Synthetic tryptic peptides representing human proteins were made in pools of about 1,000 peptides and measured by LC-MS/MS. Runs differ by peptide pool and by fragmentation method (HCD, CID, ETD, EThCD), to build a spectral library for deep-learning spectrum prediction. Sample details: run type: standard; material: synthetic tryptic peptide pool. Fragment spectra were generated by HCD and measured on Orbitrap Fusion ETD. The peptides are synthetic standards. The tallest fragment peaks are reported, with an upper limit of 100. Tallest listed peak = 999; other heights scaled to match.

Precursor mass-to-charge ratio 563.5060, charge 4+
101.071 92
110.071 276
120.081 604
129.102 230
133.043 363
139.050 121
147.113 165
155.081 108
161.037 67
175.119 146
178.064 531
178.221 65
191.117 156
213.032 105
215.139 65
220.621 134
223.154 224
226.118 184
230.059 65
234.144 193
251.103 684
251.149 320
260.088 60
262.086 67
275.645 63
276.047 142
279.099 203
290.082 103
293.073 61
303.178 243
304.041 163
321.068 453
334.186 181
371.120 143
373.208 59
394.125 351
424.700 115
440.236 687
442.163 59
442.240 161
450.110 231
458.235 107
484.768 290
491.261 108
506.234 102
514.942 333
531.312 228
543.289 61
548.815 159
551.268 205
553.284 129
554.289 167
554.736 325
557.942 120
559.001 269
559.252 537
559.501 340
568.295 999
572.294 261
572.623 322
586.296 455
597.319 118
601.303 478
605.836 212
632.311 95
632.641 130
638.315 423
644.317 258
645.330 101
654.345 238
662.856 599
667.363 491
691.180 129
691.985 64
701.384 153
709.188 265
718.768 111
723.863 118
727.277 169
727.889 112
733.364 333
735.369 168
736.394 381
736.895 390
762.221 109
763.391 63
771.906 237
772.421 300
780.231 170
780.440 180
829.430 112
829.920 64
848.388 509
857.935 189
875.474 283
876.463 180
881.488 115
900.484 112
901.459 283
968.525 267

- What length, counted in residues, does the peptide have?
  19 residues.

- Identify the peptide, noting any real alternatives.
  {"C[Carbamidomethyl]C[Carbamidomethyl]ESGDAFNNKSTLVQHQR": "99%"}

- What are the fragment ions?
  101.071 -> immonium Q, 110.071 -> immonium H, 120.081 -> immonium F, 133.043 -> a1, 175.119 -> y1, 215.139 -> int(TL), 220.621 -> y3 2+, 260.088 -> int(SGD), 262.086 -> int(C[Carbamidomethyl]E-CO), 290.082 -> int(C[Carbamidomethyl]E), 293.073 -> a2, 303.178 -> y2, 321.068 -> b2, 334.186 -> y5 2+, 440.236 -> y3, 442.240 -> y11 3+, 450.110 -> b3, 484.768 -> y8 2+, 491.261 -> y12 3+, 514.942 -> y13 3+, 548.815 -> y9 2+, 551.268 -> y4-NH3, 553.284 -> y14 3+, 559.001 -> precursor-H2O 4+, 559.252 -> precursor-NH3 4+, 559.501 -> precursor-NH3 4+ isotope, 568.295 -> y4, 572.294 -> y15 3+, 572.623 -> y15 3+ isotope, 597.319 -> y10-NH3 2+, 601.303 -> y16 3+, 605.836 -> y10 2+, 644.317 -> y17 3+, 654.345 -> y11-NH3 2+, 662.856 -> y11 2+, 667.363 -> y5, 691.180 -> b6-H2O, 709.188 -> b6, 727.277 -> b13-H2O 2+, 736.394 -> y12 2+, 736.895 -> y12 2+ isotope, 762.221 -> b7-H2O, 771.906 -> y13 2+, 780.231 -> b7, 780.440 -> y6, 829.430 -> y14 2+, 829.920 -> y14 2+ isotope, 857.935 -> y15 2+, 881.488 -> y7, 901.459 -> y16 2+, 968.525 -> y8